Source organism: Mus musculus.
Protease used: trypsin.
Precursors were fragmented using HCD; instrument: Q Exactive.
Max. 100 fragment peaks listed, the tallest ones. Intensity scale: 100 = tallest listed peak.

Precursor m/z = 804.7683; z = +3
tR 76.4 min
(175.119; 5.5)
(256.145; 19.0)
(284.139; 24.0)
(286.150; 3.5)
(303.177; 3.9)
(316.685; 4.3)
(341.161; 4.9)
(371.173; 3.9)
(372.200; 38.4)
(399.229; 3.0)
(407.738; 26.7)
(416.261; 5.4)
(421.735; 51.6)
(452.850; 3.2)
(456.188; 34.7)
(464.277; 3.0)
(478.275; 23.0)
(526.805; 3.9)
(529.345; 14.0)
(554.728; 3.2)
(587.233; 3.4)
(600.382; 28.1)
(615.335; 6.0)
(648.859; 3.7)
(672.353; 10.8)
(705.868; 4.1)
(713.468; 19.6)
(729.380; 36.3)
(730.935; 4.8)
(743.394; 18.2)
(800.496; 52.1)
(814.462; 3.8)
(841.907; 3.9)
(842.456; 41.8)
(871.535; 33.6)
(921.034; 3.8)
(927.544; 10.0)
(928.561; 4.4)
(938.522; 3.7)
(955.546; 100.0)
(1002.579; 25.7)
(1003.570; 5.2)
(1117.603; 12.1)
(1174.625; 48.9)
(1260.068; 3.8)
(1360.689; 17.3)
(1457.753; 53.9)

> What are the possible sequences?
GLIHGHQVIPWGDMASLALLQR
Confidence: 0.99
Also possible: none found

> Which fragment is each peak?
175.119 y1+, 303.177 y2+, 416.261 y3+, 529.345 y4+, 600.382 y5+, 713.468 y6+, 800.496 y7+, 871.535 y8+, 1002.579 y9+, 1117.603 y10+, 1174.625 y11+, 1457.753 y13+, 729.380 y13++, 478.275 b5+, 615.335 b6+, 743.394 b7+, 372.200 b7++, 842.456 b8+, 421.735 b8++, 955.546 b9+, 526.805 b10++, 705.868 b13++, 286.150 y2-NH3+, 938.522 b9-NH3+, 841.907 b16-NH3++, 814.462 a8+, 256.145 internal-PW-CO, 284.139 internal-PW, 341.161 internal-PWG, 456.188 internal-PWGD

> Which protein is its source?
Vacuolar protein sorting-associated protein 29 (Vps29, Q9QZ88), residues 83 to 104.

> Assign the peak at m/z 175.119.
The annotation at m/z 175.119 is y1+, which stands for the last residue (R), charge 1+.

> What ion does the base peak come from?
Identity of m/z 955.546: b9+ - the first 9 residues (GLIHGHQVI), charge 1+.

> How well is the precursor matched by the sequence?
The calculated m/z comes out at 804.7705, for an error of -2.7 ppm.